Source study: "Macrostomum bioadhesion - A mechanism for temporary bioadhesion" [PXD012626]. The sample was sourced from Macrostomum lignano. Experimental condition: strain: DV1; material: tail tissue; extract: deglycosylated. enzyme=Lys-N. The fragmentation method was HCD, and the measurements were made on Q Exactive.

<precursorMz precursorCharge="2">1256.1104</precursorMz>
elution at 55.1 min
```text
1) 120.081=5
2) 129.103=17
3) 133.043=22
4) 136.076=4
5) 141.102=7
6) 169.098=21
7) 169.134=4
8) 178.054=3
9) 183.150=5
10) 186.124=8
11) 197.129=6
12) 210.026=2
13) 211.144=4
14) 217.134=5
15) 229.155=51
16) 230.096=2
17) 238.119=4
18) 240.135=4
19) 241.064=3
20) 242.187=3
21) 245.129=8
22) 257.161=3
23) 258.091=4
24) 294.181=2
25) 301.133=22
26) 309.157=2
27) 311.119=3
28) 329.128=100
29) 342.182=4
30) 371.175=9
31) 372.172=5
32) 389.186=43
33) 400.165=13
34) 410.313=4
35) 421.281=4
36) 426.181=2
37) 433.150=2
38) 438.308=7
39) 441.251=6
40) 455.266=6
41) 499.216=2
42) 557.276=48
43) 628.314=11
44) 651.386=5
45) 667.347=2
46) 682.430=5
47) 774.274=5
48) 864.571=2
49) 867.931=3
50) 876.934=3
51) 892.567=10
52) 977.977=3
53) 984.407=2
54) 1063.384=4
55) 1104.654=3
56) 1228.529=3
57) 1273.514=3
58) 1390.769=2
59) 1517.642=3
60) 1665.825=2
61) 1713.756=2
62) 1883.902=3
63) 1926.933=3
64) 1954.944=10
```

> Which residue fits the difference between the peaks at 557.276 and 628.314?
gap=71.038; residue=alanine (A); residue mass=71.037

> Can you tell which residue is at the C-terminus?
The residue is leucine or isoleucine (L/I).

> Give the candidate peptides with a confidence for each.
  KIPVPFPLPDTNAC(cam)DSMAPAC(cam)PL 99%

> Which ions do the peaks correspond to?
{"Imm-F": 120.08, "Imm-C(cam)": 133.04, "y2-H2O": 211.14, "y2": 229.16, "APA internal": 240.14, "b2": 242.19, "PVP internal": 294.18, "PAC(cam) internal": 329.13, "PFP internal": 342.18, "y3-H2O": 371.18, "y3": 389.19, "APAC(cam) internal": 400.17, "a4": 410.31, "b4-NH3": 421.28, "PAC(cam)P internal": 426.18, "b4": 438.31, "PVPF internal": 441.25, "PFPL internal": 455.27, "PDTNA internal": 499.22, "y5": 557.28, "y6": 628.31, "PVPFPL internal": 651.39, "PFPLPD internal": 667.35, "b6": 682.43, "a8": 864.57, "b16-H2O 2+": 867.93, "b16 2+": 876.93, "b8": 892.57, "b18 2+": 977.98, "b10": 1104.65, "b13": 1390.77, "b15": 1665.83, "b17": 1883.90, "b18": 1954.94}

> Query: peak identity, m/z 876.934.
The signal at m/z 876.934 corresponds to b16 2+, namely the first 16 residues (KIPVPFPLPDTNACDS), charge 2+.

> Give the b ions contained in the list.
b2, b4, b6, b8, b10, b13, b15, b16, b17 and b18.

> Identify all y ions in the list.
y2, y3, y5 and y6.